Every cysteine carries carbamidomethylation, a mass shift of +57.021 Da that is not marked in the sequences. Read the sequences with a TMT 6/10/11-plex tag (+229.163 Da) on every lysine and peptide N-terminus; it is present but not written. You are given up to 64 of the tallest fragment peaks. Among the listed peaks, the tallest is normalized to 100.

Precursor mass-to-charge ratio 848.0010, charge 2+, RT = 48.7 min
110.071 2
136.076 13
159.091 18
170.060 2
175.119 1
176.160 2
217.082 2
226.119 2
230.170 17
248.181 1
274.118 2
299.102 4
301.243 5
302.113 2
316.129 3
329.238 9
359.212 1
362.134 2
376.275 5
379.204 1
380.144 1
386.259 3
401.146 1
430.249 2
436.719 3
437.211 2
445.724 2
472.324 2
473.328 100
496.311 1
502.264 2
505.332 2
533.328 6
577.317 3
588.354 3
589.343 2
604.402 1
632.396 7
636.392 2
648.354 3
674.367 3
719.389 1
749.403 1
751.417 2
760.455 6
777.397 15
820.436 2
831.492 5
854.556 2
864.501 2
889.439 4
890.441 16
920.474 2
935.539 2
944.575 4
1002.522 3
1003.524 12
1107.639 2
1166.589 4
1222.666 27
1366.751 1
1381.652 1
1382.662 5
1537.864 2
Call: VGFVQALYDPK, 0.99
Mods: only the fixed ones
Molecular formula: C75[13C]8H129N15[15N]2O20
Monoisotopic mass: 1693.9809 Da
Precursor error: +3.9 ppm
Share of listed intensity explained: 60%
Bond coverage: 10 of 10
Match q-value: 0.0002
Residues the ladder does not order: none
Explained peaks: 473.328 = y_2, 1222.666 = b_9, 230.170 = tag ion, 136.076 = immonium Y, 329.238 = b_1, 632.396 = b_4, 533.328 = b_3, 760.455 = b_5, 831.492 = b_6, 376.275 = y_1, 301.243 = a_1, 944.575 = b_7, 386.259 = b_2, 588.354 = y_3, 1107.639 = b_8, 505.332 = a_3, 935.539 = y_6, 864.501 = y_5, 751.417 = y_4, 604.402 = a_4, 1366.751 = y_10

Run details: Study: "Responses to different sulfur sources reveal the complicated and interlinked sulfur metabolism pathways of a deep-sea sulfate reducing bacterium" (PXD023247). Organism: Oceanidesulfovibrio marinus. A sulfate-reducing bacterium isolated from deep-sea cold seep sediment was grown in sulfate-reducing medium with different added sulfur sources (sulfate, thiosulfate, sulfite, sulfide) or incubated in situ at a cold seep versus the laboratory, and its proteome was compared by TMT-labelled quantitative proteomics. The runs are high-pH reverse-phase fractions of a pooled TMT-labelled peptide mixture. Proteins were digested with trypsin. Spectra from Q Exactive Plus, fragmentation method HCD.